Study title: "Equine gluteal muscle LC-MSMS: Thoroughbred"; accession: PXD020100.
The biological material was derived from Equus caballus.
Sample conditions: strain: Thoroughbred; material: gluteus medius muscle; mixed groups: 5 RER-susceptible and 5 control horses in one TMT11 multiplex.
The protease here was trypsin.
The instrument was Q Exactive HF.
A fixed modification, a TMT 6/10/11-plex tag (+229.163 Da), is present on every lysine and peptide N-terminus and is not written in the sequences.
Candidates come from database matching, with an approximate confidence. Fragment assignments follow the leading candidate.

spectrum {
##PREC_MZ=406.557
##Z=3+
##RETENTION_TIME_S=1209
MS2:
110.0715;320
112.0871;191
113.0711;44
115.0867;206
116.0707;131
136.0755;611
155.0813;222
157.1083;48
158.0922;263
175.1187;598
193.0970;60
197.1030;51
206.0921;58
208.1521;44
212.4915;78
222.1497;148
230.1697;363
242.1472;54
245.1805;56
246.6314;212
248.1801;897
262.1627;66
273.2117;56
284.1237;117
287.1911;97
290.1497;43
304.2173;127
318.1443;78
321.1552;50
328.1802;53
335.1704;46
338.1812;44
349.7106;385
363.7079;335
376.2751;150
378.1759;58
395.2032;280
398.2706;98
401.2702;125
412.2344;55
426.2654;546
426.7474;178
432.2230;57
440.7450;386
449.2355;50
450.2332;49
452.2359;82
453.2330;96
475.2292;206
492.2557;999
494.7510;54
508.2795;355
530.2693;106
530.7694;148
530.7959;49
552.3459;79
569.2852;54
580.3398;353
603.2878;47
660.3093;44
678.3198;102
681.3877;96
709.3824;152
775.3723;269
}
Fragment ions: {"175.12": "y1", "338.18": "y2", "395.20": "y3", "492.26": "y4", "246.63": "y4^2", "678.32": "y6", "775.37": "y7", "287.19": "b1", "222.15": "b2^2", "363.71": "b5^2", "412.23": "b6^2", "440.75": "b7^2", "157.11": "y1-H2O", "158.09": "y1-NH3", "321.16": "y2-NH3", "378.18": "y3-NH3", "475.23": "y4-NH3", "603.29": "y5-H2O", "660.31": "y6-H2O", "426.27": "b2-NH3", "262.16": "b3-NH3^2", "580.34": "b4-NH3", "709.38": "b5-NH3", "155.08": "int(PG)", "284.12": "int(PGE)", "318.14": "int(PGY)", "112.09": "imm(R-NH3)", "136.08": "imm(Y)", "230.17": "cleaved tag"}
Best match: GRPGEPGYR
Reliability: 99%
Cleavages seen: 7 of 8 | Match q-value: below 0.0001 | Protein's organism: Equus caballus | Order not shown by the fragments: G4-E5